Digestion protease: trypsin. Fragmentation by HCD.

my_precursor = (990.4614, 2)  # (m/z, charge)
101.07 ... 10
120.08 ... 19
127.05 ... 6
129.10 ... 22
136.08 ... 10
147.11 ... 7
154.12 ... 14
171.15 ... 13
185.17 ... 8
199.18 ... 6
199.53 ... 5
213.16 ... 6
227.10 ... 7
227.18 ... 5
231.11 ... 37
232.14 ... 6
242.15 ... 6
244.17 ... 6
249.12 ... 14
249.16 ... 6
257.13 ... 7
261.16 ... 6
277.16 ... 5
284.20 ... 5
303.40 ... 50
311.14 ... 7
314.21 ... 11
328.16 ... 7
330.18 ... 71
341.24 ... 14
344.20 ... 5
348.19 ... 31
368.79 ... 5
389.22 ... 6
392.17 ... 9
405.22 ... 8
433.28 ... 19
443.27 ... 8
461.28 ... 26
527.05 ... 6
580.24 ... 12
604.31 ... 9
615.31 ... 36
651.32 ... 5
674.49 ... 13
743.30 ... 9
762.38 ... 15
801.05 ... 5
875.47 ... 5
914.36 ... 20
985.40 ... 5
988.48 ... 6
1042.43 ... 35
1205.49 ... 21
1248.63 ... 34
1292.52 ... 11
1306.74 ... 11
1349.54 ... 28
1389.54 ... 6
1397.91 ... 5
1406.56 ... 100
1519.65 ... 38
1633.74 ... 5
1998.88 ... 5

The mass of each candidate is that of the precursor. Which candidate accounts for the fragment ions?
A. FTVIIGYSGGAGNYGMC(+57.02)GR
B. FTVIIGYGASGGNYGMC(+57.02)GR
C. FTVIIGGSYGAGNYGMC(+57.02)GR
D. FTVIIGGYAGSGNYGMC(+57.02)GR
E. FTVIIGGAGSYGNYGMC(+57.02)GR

Option C. Totals of matched b and y ions: 13 for A, 11 for B, 15 for C, 12 for D and 12 for E.

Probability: 0.99
Fragment ions: 232.14 = y2 | 392.17 = y3 | 580.24 = y5 | 743.30 = y6 | 914.36 = y8 | 985.40 = y9 | 1042.43 = y10 | 1205.49 = y11 | 1292.52 = y12 | 1349.54 = y13 | 1406.56 = y14 | 1519.65 = y15 | 249.12 = b2 | 348.19 = b3 | 461.28 = b4 | 1389.54 = y14-NH3 | 231.11 = b2-H2O | 330.18 = b3-H2O | 443.27 = b4-H2O | 433.28 = a4 | 185.17 = int VI-CO | 199.18 = int II-CO | 213.16 = int VI | 227.18 = int II | 284.20 = int IIG | 314.21 = int TVI | 120.08 = F immonium | 136.08 = Y immonium